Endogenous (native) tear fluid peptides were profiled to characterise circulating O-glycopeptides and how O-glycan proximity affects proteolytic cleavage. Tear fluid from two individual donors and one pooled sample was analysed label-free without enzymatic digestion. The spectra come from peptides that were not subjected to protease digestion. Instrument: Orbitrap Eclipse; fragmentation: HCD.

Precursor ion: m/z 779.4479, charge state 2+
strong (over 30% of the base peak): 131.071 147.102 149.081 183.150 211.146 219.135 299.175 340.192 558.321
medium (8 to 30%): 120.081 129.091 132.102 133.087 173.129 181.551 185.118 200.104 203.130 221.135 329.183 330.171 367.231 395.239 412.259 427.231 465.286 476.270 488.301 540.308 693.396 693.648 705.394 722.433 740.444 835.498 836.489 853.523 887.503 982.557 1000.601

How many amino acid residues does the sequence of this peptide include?
Length: 14 residues.

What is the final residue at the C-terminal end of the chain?
Leucine or isoleucine, symbol L/I.

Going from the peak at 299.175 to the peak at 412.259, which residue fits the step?
For a gap of 113.084, the match is leucine or isoleucine (L/I), with residue mass 113.084.

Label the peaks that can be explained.
132.102,y1 +I
219.135,y2 +S
558.321,y5 +PLE
705.394,y6 +F
200.104,b2 +QA
299.175,b3 +V
412.259,b4 +I
740.444,b7 +LSQ
853.523,b8 +L
1000.601,b9 +F
330.171,y3-H2O
540.308,y5-H2O
395.239,b4-NH3
722.433,b7-H2O
835.498,b8-H2O
836.489,b8-NH3
982.557,b9-H2O
183.150,int(PL-CO)
211.146,int(PL)
329.183,int(LSQ)
340.192,int(PLE)
120.081,imm(F)

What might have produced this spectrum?
QAVILSQLFPLESI (prob. 99%)

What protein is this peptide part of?
Opiorphin prepropeptide (OPRPN, Q99935), residues 80 to 93.